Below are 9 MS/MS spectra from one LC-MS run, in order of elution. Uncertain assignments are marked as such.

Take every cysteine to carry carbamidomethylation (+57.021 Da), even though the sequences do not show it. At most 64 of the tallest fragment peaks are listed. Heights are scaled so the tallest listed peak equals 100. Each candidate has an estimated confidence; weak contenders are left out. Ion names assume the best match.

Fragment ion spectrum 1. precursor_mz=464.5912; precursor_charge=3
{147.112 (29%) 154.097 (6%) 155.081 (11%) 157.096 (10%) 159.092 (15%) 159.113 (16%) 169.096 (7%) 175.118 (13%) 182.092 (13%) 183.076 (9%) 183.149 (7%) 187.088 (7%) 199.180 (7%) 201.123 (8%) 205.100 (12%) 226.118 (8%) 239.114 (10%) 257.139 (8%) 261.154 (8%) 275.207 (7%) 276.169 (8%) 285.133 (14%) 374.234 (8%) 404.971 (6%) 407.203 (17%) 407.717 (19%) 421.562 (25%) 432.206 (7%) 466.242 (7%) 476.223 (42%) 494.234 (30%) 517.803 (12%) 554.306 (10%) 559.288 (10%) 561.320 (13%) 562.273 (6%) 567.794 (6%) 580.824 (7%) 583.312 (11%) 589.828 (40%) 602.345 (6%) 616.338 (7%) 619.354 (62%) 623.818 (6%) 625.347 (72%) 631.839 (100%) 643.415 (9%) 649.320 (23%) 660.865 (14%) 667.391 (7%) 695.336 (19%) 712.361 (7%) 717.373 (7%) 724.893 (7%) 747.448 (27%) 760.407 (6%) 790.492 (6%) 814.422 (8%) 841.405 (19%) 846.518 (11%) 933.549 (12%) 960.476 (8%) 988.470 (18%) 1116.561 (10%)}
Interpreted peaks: 175.118 = y1 +R, 619.354 = y5, 747.448 = y6 +K, 846.518 = y7 +V, 933.549 = y8 +S, 517.803 = y9^2 +T, 561.320 = y10^2 +S, 589.828 = y11^2 +G, 625.347 = y12^2 +A, 660.865 = y13^2 +A, 580.824 = y11-18^2, 616.338 = y12-18^2
Best hit: AAAGSTSVKPIFSR (firm)

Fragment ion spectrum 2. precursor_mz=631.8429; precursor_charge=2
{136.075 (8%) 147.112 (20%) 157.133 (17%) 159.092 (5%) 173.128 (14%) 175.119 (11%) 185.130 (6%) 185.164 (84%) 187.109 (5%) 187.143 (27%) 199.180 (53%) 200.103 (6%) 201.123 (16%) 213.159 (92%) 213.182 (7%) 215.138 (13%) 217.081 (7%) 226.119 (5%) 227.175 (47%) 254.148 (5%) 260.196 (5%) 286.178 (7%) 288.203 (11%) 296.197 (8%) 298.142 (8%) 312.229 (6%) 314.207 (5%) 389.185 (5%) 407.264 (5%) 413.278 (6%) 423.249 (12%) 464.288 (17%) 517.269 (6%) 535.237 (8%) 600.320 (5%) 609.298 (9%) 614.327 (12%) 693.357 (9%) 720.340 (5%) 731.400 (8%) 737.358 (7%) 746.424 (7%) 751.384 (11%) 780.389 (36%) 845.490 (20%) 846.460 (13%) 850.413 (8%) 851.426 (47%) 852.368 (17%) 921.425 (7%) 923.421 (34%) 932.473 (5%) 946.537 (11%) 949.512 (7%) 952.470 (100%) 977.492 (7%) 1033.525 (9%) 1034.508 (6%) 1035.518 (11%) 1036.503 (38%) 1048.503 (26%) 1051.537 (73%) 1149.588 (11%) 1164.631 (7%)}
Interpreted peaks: 147.112 = y1 +K, 609.298 = y5, 737.358 = y6 +Q, 923.421 = y8 +AD, 1036.503 = y9 +L, 1149.588 = y10 +L, 227.175 = b2 +IL, 199.180 = a2, 159.092 = W immonium
Best hit: ILLADQGQSW[+3.9949]K (good)

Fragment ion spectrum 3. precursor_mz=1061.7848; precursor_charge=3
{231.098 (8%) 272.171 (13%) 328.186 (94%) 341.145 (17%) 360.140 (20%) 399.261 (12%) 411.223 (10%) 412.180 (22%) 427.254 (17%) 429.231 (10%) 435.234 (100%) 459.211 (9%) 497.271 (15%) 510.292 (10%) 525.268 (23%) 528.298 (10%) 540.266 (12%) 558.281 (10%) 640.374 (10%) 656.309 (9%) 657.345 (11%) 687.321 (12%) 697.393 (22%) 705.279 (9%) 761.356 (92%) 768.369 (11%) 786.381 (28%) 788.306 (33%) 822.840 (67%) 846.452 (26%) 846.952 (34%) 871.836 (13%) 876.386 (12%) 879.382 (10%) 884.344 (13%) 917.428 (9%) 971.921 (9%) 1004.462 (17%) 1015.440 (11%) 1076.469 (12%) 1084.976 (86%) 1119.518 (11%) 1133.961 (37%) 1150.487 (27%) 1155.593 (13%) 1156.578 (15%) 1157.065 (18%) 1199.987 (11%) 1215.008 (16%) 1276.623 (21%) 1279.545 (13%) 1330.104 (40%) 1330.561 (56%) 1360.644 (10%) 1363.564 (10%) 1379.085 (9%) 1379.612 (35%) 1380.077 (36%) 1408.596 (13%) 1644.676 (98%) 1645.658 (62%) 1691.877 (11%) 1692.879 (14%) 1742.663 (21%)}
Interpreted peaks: 435.234 = y3 +PYR, 761.356 = y6 +PND, 876.386 = y7 +D, 1004.462 = y8 +K, 1119.518 = y9 +D, 1363.564 = y11 +ED, 1742.663 = y14 +PS[+79.9663]D, 871.836 = y14^2, 1133.961 = y19^2, 328.186 = b3 +VDI, 427.254 = b4 +V, 528.298 = b5 +T, 657.345 = b6 +E, 786.381 = b7 +E, 917.428 = b8 +M, 1644.676 = y14-98, 822.840 = y14-98^2, 879.382 = y15-98^2, 971.921 = y17-98^2, 1084.976 = y19-98^2, 1150.487 = y20-98^2, 1215.008 = y21-98^2, 1279.545 = y22-98^2, 1379.612 = y24-98^2, 510.292 = b5-18, 768.369 = b7-18, 399.261 = a4, 231.098 = int TE, 341.145 = int PEN, 360.140 = int TEE, 412.180 = int PENA, 429.231 = int DIVT, 459.211 = int VTEE, 525.268 = int PENAL
Best hit: VDIVTEEMPENALPS[+79.9663]DEDDKDPNDPYR (good)

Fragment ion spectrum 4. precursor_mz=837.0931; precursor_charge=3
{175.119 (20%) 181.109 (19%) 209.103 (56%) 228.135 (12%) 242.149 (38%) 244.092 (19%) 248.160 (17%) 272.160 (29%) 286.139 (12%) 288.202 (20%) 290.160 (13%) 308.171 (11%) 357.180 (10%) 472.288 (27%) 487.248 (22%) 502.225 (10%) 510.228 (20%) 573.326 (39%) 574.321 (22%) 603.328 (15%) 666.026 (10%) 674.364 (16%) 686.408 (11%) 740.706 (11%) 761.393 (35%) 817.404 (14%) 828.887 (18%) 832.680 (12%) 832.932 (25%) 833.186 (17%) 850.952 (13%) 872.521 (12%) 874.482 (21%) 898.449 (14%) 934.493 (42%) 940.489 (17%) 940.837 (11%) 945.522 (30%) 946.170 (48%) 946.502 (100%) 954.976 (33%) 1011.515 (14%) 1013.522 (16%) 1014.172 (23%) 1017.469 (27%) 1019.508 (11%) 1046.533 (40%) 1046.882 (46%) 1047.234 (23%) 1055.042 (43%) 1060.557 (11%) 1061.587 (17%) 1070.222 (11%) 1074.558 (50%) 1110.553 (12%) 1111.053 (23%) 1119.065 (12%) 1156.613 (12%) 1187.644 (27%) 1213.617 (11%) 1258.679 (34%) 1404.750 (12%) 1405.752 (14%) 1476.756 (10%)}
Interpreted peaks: 175.119 = y1 +R, 472.288 = y4 +PTV, 603.328 = y5 +M, 674.364 = y6 +A, 761.393 = y7 +S, 874.482 = y8 +L, 945.522 = y9 +A, 1074.558 = y10 +E, 1187.644 = y11 +I, 1258.679 = y12 +A, 228.135 = b2 +VQ, 357.180 = b3 +E, 1019.508 = b19^2, 1156.613 = y22-98^2, 272.160 = int ALS
Best hit: VQES[+79.9663]LAKSTQVAIEALSAMPTVR (tentative); else VQESLAKS[+79.9663]TQVAIEALSAMPTVR (speculative); else VQESLAKST[+79.9663]QVAIEALSAMPTVR (speculative)
The peaks do not settle the modification site.

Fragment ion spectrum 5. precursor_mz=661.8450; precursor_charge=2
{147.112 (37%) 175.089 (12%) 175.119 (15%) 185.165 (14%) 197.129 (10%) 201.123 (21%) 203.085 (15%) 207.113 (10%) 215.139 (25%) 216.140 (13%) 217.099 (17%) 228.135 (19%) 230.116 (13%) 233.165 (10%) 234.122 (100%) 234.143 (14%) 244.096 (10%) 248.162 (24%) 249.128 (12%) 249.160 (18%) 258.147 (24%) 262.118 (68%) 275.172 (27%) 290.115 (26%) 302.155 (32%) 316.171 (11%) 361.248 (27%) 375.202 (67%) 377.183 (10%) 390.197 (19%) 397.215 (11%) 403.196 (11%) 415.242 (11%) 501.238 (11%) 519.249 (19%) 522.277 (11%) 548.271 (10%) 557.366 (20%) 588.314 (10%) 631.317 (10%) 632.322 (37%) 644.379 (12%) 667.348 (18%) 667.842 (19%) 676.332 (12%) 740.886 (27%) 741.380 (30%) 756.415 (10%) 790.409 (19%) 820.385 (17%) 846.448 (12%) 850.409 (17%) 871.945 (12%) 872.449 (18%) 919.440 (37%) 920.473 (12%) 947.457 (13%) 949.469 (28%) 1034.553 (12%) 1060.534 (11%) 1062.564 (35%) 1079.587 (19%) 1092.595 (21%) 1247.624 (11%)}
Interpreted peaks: 175.119 = y1 +R, 846.448 = y7, 1092.595 = y9 +FV, 230.116 = b2 +TQ, 377.183 = b3 +F, 947.457 = b8, 1060.534 = b9 +L
Best hit: TQFVDIWGLSR with an M+1 precursor (tentative)

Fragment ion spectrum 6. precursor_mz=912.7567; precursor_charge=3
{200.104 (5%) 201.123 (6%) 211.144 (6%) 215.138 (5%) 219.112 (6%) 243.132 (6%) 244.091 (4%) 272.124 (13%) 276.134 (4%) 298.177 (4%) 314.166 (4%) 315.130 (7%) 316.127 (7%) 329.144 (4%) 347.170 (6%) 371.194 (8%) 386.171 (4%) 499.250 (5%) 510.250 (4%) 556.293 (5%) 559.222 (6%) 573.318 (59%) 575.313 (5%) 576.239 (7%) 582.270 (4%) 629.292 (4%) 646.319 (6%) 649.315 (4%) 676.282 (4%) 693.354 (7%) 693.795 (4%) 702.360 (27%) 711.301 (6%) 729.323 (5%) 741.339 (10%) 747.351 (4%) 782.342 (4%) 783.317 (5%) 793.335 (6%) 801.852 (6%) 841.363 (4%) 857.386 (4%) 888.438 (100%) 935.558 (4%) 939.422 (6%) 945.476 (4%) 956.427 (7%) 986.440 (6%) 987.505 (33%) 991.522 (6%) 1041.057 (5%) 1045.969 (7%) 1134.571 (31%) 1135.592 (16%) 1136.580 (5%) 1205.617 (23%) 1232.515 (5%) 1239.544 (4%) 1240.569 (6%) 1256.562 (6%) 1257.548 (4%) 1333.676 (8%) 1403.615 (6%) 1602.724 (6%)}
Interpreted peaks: 573.318 = y5, 702.360 = y6 +E, 888.438 = y7 +W, 987.505 = y8 +V, 1134.571 = y9 +F, 1205.617 = y10 +A, 1333.676 = y11 +Q, 272.124 = b3 +GVD, 371.194 = b4 +V, 956.427 = b9, 1256.562 = b12 +ADN, 1403.615 = b13 +F, 1602.724 = b15 +QA, 556.293 = y5-17, 711.301 = b7-17, 939.422 = b9-17, 200.104 = int QA, 219.112 = int AF, 244.091 = int NE, 276.134 = int FQ, 316.127 = int WE, 329.144 = int DVN, 347.170 = int FQA
Best hit: GVDVNNEDIADNFQAFVWEPAMVR (good)

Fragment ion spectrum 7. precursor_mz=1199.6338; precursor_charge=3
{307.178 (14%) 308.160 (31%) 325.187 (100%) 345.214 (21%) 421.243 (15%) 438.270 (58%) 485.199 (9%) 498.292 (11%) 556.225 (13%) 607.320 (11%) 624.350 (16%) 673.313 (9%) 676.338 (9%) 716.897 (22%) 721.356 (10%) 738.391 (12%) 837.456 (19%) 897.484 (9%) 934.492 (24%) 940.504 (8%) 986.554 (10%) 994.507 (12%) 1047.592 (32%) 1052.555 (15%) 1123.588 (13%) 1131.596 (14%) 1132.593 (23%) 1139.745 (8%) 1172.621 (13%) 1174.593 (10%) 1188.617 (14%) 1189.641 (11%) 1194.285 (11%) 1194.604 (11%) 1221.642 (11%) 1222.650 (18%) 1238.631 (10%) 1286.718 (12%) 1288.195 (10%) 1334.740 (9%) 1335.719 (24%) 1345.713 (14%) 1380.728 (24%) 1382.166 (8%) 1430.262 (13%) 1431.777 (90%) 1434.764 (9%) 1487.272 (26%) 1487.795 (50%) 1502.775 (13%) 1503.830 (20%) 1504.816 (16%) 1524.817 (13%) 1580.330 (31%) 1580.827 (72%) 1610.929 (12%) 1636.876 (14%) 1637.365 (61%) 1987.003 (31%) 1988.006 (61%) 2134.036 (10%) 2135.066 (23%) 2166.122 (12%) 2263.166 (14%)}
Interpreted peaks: no ion series assigned
Best hit: no confident match

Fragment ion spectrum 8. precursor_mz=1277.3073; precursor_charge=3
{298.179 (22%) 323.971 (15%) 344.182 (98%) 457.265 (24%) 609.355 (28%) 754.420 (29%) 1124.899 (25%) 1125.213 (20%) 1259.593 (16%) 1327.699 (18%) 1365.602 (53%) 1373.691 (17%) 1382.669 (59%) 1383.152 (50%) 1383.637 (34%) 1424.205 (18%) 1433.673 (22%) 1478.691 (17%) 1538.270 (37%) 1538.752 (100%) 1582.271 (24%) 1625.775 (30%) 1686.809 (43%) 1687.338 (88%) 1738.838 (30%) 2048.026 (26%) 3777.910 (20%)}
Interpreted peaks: 1365.602 = y12, 1478.691 = y13 +L, 1625.775 = y14 +F, 1738.838 = y15 +I, 2048.026 = y18 +PLV, 1382.669 = y24^2, 1538.270 = y27^2 +PLT, 1686.809 = y30^2 +PLS, 344.182 = b3 +TEL, 457.265 = b4 +L, 754.420 = b7 +PLS, 1424.205 = y25-18^2
Best hit: TELLPLSPLTPTMEEEPLVIFLSGDEDTEKVEEK with an M+1 precursor (good)

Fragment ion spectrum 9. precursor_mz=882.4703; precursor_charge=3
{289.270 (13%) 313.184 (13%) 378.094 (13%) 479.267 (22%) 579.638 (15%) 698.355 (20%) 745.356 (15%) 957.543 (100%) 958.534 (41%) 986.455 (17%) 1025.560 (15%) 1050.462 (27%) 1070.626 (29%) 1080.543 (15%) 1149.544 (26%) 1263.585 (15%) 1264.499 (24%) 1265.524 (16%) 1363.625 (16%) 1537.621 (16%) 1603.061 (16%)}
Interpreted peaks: 957.543 = y8, 479.267 = y8^2, 1070.626 = y9 +L, 1050.462 = b9, 1149.544 = b10 +V, 313.184 = int LAQ, 698.355 = int PMVEQL
Best hit: VFQDVNSEMVLAQLLPMVEQLLK with an M+1 precursor (tentative); else VFQDVN[+0.9840]SEMVLAQLLPMVEQLLK (speculative)
The 1 Da shift has two readings: isotope or deamidation.

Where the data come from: Species sampled: Cricetulus griseus. Recorded for this sample: strain: CHO-K1 (monoclonal antibody producing); material: cells; medium: SFM-II; treatment: 37 °C (no shift). Protein digestion was performed with trypsin. MS2 spectra: HCD, acquired on Orbitrap Eclipse.